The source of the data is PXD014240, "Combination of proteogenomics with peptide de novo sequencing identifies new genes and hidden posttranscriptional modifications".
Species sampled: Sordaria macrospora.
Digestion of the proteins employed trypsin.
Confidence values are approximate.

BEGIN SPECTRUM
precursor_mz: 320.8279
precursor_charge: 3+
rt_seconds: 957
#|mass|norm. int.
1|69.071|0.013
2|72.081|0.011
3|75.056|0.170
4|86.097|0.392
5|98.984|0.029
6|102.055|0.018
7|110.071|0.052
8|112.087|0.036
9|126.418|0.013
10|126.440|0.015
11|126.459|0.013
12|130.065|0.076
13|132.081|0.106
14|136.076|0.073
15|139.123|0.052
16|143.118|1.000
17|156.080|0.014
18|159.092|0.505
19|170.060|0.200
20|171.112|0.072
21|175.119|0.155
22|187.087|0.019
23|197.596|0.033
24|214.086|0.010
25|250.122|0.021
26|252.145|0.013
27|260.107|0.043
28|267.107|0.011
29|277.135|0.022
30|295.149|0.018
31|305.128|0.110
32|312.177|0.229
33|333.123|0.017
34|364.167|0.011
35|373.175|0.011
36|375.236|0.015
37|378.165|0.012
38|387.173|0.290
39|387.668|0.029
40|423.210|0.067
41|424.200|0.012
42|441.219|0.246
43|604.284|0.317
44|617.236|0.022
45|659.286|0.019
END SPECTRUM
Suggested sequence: GIWYEHR - very high
Modified residues: none | Chemical formula: C45H61N13O11 | Precursor mass error: +0.5 ppm | Cleavages seen: 5 of 6 | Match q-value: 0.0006 | From protein: Isocitrate dehydrogenase [NADP] (SMACR_06282, A0A8S8ZWI8)
Fragment assignments: imm. L/I at 86.10 | imm. E at 102.06 | imm. H at 110.07 | imm. R-NH3 at 112.09 | imm. Y at 136.08 | a2 at 143.12 | imm. W at 159.09 | b2 at 171.11 | y1 at 175.12 | int. EH at 267.11 | y2-NH3 at 295.15 | y2 at 312.18 | y5-NH3^2 at 387.17 | y3-H2O at 423.21 | y3 at 441.22 | y4 at 604.28